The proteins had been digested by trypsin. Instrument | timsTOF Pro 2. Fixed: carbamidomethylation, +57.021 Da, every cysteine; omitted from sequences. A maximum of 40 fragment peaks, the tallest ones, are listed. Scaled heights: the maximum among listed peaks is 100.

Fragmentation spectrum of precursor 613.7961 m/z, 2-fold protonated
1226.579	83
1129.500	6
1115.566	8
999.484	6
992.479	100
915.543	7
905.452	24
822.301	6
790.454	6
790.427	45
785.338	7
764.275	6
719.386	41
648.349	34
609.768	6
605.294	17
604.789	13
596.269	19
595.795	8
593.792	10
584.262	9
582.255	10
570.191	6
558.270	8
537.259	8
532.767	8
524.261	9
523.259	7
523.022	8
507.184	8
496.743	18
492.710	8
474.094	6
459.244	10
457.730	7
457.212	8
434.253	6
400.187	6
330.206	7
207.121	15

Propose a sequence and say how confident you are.
YASDAACTVLR (0.99)

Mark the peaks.
496.743 y9++ | 523.259 y10-H2O++ | 604.789 precursor-H2O++ | 605.294 precursor-H2O++ isotope | 648.349 y5 | 719.386 y6 | 790.427 y7 | 822.301 b8-H2O | 905.452 y8 | 992.479 y9 | 1226.579 precursor

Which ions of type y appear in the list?
y5, y6, y7, y8 and y9.

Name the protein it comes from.
T-complex protein 1 subunit theta (CCT8, Q94K05), residues 511 to 521.